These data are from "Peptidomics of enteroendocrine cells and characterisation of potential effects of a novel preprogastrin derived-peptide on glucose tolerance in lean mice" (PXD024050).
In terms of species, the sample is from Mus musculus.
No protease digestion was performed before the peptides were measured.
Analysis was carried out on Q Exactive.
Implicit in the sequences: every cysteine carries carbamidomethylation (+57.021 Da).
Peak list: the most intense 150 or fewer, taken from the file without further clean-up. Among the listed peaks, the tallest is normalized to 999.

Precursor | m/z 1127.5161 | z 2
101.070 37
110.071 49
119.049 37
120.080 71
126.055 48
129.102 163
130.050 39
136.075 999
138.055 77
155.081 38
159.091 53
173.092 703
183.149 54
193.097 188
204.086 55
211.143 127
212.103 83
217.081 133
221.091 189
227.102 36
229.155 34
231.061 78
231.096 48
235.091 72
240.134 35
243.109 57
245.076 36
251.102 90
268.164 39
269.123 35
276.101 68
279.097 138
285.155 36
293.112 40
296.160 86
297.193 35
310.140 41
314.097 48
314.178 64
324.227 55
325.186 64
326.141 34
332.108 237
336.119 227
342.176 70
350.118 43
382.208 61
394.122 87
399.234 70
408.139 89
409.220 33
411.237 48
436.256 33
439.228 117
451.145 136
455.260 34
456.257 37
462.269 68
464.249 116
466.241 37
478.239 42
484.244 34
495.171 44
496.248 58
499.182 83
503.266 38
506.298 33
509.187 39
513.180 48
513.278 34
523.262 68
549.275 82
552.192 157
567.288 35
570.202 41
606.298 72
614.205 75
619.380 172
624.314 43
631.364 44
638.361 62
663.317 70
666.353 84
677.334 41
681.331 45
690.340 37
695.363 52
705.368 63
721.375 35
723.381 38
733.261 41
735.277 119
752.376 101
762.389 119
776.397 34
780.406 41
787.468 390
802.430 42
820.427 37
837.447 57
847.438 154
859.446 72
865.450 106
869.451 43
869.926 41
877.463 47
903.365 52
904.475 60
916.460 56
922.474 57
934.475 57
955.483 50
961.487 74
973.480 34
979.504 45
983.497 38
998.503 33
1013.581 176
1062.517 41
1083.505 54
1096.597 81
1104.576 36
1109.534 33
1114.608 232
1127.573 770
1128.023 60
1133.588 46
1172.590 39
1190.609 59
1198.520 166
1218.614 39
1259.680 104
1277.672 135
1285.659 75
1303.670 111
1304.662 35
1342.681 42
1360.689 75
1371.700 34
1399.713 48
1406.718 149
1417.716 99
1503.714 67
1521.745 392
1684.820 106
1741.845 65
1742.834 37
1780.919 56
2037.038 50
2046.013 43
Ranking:
- IPLPPTPAPETYEDYGYDDT | 0.90
Modified residues: none
Calculated mass: 2253.0001 Da
Share of listed intensity explained: 36%
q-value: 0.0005
Protein's organism: Mus musculus
Interpreted peaks:
immonium Y	136.075
a2	183.149
b2	211.143
y2-H2O	217.081
y2	235.091
internal PPT	296.160
b3	324.227
y3-H2O	332.108
internal DYG	336.119
y3	350.118
internal YDD	394.122
internal YED	408.139
internal GYDD	451.145
internal PPTPA	464.249
y4-H2O	495.171
internal DYGY	499.182
internal PLPPT	506.298
internal TYED	509.187
y4	513.180
y5-H2O	552.192
y5	570.202
b6	619.380
y6	733.261
internal PETYED	735.277
b8	787.468
b11-H2O	1096.597
b11	1114.608
b12	1277.672
b13	1406.718
b14	1521.745
b15	1684.820
b16	1741.845